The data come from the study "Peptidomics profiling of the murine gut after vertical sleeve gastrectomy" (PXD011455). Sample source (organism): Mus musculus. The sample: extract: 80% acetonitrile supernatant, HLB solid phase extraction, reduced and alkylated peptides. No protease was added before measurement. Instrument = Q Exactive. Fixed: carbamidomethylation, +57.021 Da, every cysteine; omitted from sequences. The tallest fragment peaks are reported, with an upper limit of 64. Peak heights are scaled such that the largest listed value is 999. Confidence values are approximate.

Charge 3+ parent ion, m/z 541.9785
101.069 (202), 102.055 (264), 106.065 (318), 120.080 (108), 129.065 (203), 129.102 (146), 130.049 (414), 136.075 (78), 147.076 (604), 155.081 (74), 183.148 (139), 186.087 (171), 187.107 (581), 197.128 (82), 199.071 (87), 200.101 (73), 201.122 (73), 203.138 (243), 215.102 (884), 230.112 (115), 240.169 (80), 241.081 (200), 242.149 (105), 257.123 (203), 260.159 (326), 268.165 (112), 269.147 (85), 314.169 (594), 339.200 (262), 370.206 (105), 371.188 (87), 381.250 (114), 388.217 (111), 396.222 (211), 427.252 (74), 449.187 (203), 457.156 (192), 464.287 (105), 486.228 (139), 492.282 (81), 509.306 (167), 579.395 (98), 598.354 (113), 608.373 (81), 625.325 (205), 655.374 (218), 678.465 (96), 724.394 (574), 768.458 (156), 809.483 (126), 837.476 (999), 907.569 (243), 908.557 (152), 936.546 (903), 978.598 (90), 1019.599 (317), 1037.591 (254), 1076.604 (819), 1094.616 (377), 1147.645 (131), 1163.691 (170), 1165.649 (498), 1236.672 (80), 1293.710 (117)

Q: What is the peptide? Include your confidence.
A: [+42.0106]-SEPIRVLVTGAAGQIA
Match probability: 0.90

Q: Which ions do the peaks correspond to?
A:
837.476: b7
936.546: b8
1076.604: b10-H2O
314.169: y3-NH3
724.394: b6
1165.649: b11
130.049: b1
1094.616: b10
102.055: a1
1037.591: b9
203.138: y2
625.325: b5
129.065: int. GA
257.123: int. AGQ
101.069: imm(Q)
241.081: b2-H2O
186.087: int. GQ
908.557: a8
1147.645: b11-H2O
809.483: a7
1293.710: b13
230.112: int. TGA
388.217: y4
370.206: y4-H2O
242.149: int. QI
579.395: int. PIRVL
678.465: int. PIRVLV
371.188: y4-NH3
200.101: int. GAA
201.122: int. VT